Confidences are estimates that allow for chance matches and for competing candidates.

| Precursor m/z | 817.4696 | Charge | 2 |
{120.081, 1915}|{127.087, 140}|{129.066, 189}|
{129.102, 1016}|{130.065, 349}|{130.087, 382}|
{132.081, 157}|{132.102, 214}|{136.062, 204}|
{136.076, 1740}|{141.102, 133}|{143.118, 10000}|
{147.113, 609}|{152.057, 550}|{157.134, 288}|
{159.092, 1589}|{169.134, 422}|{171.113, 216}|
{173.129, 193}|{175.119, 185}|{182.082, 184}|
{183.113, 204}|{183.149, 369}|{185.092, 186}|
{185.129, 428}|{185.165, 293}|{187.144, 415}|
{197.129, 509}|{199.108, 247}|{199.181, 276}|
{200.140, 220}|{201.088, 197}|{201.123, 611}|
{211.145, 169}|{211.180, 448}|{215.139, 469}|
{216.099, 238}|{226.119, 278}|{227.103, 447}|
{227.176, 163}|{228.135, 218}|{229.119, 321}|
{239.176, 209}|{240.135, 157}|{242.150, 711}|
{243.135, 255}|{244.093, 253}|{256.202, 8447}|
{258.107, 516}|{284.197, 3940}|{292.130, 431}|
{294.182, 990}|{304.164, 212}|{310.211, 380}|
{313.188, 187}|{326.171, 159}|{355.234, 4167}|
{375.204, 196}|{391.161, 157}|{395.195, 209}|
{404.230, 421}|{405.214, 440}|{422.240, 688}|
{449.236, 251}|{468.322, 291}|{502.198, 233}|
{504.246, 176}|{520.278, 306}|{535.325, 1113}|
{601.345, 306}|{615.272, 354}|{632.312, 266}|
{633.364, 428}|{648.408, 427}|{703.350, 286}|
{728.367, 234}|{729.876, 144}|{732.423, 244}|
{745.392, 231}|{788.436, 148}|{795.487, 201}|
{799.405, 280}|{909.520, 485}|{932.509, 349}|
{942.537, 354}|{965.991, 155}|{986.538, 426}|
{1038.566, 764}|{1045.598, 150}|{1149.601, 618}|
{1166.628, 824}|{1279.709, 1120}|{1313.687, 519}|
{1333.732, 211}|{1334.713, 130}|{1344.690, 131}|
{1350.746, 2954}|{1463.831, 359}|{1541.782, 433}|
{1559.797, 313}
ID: [Carbamidomethyl]-ILALQENFLLQFK
Reliability: probable, 90%
Other possibilities: none
Molecular formula: C78H124N18O20
Theoretical neutral mass: 1632.9239 Da
Bond coverage: 12 of 12
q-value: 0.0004
Protein match: Secretagogin (Scgn, Q91WD9)
Protein positions: 177-189
Organism: Mus musculus
Order taken from the database: none
Peak assignments: 120.081 (immonium F), 129.102 (y1-H2O), 130.087 (y1-NH3), 143.118 (a1), 147.113 (y1), 157.134 (int(LA-CO)), 171.113 (b1), 185.129 (int(LA)), 199.181 (int(LL-CO)), 216.099 (int(EN-CO)), 227.176 (int(LL)), 242.150 (int(LQ)), 244.093 (int(EN)), 256.202 (a2), 284.197 (b2), 294.182 (y2), 313.188 (int(ALQ)), 355.234 (b3), 375.204 (int(NFL)), 391.161 (int(ENF)), 404.230 (y3-H2O), 405.214 (y3-NH3), 422.240 (y3), 468.322 (b4), 504.246 (int(ENFL)), 535.325 (y4), 648.408 (y5), 732.423 (y12^2), 795.487 (y6), 909.520 (y7), 986.538 (b8), 1038.566 (y8), 1149.601 (y9-NH3), 1166.628 (y9), 1279.709 (y10), 1333.732 (y11-NH3), 1350.746 (y11), 1463.831 (y12)

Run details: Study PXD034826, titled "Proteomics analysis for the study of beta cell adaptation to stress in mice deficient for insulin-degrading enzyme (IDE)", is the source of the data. Species: Mus musculus. Experimental condition: strain: NOD; material: pancreatic islets. Enzymatic digestion was performed using trypsin. These spectra were measured on timsTOF. The software merged each recognised isotope cluster into one peak at charge 1.